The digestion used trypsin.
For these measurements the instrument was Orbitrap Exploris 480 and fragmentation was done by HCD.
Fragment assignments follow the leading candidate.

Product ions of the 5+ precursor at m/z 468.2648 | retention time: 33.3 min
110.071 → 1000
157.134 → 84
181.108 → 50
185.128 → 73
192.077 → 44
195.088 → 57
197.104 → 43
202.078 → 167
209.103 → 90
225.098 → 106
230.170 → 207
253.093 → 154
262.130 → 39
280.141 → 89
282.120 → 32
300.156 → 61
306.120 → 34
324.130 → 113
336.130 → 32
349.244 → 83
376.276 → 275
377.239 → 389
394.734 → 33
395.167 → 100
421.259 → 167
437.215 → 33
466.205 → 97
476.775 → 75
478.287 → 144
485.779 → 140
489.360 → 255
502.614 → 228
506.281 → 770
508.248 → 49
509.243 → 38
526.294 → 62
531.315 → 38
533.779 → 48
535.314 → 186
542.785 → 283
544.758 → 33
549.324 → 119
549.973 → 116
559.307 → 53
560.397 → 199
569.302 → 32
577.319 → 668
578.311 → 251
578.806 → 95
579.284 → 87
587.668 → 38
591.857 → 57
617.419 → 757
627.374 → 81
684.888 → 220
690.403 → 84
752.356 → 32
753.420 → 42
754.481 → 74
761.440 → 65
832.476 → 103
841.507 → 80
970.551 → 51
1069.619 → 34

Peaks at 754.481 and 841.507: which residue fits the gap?
The gap is 87.026, which matches serine (S), residue mass 87.032.

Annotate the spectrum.
H immonium 110.071 | b2 506.281 | y4 617.419 | b3 577.319 | b1 377.239 | b8++ 542.785 | y1 376.276 | y2 489.360 | y12+++ 502.614 | y11++ 684.888 | cleaved tag 230.170 | y3 560.397 | y8++ 535.314 | y6++ 421.259 | HD internal 253.093 | a2 478.287 | y7++ 485.779 | a3 549.324 | y14+++ 549.973 | AHD internal 324.130 | SH internal 225.098 | b6 832.476 | AAHD internal 395.167 | AH internal 209.103 | AAH internal 280.141 | AL-CO internal 157.134 | b4 690.403 | a1 349.244 | y10++ 627.374 | y6 841.507 | y7-H2O++ 476.775 | y5 754.481 | AL internal 185.128 | b5 761.440 | y13+++ 526.294 | DAI internal 300.156 | HG internal 195.088 | y9++ 591.857 | b3-H2O 559.307 | y7 970.551 | AH-CO internal 181.108 | b8-H2O++ 533.779 | SH-CO internal 197.104 | y12++ 753.420 | y15+++ 587.668 | y8 1069.619 | HDAI internal 437.215 | SHG internal 282.120 | b9-H2O++ 569.302

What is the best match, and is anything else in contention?
[TMT6plex]-FEALAAHDAIVESHGALK[TMT6plex]
Match confidence: very strong
Next best: nothing close

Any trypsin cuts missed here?
None were missed.

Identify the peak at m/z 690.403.
mz=690.403; ion=b4; description=the first 4 residues (FEAL), charge 1+

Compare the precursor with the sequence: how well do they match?
The deviation from the calculated m/z of 468.2652 is -0.8 ppm.

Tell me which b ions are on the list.
b1, b2, b3, b4, b5, b6 and b8.